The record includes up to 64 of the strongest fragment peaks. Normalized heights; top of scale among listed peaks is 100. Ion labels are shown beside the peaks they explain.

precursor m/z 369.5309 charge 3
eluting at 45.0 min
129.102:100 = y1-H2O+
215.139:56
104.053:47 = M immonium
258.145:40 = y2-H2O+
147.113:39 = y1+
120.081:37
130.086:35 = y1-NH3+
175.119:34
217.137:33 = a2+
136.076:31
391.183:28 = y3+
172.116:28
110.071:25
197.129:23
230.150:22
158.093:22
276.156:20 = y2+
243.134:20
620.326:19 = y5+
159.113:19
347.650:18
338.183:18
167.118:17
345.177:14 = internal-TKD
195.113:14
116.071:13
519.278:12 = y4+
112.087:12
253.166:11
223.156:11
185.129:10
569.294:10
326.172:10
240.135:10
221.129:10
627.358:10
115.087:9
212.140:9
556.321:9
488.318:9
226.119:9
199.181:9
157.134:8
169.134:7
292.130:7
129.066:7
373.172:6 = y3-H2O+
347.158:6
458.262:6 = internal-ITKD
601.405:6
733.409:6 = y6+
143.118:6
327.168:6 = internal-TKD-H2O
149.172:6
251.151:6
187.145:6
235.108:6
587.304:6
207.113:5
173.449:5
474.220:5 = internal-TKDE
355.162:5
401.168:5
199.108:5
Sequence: MLEITKDEK (very high, 99%)
PTMs: none
Theoretical neutral mass: 1105.5689 Da
Share of listed intensity explained: 39%
Cleavages seen: 6 of 8
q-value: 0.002
Observed mass: 1105.571 Da
Stretches of unproven order: M1-E3

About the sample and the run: Species of origin: Fusobacterium nucleatum subsp. nucleatum ATCC 23726. The sample: strain: ATCC 23726; material: cells; genome: NZ_CP028109.1. Digestion of the proteins employed trypsin. Spectra were recorded on Orbitrap Fusion using HCD fragmentation.